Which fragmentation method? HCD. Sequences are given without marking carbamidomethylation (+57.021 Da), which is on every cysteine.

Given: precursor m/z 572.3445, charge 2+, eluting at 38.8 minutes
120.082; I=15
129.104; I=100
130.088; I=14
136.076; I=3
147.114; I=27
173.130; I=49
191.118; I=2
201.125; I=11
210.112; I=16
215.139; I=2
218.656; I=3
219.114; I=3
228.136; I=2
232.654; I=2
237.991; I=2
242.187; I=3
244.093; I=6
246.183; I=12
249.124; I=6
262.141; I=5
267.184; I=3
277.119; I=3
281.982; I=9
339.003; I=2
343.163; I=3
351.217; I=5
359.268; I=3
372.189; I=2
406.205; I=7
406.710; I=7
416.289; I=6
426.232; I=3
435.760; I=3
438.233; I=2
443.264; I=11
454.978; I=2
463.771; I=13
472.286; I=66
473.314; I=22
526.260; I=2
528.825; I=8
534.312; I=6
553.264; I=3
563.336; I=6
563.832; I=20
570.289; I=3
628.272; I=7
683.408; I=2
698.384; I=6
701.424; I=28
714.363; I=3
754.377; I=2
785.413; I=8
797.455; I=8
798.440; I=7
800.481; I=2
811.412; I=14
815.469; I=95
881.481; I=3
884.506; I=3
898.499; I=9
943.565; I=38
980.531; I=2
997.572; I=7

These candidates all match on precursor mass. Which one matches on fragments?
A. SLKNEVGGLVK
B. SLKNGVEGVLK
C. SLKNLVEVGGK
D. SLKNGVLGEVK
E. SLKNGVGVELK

Option A. Looking at matched b and y ions, we get 16 for A, 13 for B, 10 for C, 12 for D and 10 for E.

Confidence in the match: high
Ion assignments: 147.114 (y1), 246.183 (y2), 359.268 (y3), 416.289 (y4), 473.314 (y5), 701.424 (y7), 351.217 (y7^2), 815.469 (y8), 943.565 (y9), 472.286 (y9^2), 528.825 (y10^2), 201.125 (b2), 443.264 (b4), 785.413 (b8), 898.499 (b9), 997.572 (b10), 129.104 (y1-18), 130.088 (y1-17), 683.408 (y7-18), 797.455 (y8-18), 798.440 (y8-17), 463.771 (y9-17^2), 426.232 (b4-17), 881.481 (b9-17), 173.130 (a2), 563.336 (precursor-18^2), 563.832 (precursor-17^2), 228.136 (internal-GGL), 242.187 (internal-LK), 244.093 (internal-NE), 343.163 (internal-NEV), 372.189 (internal-KNE)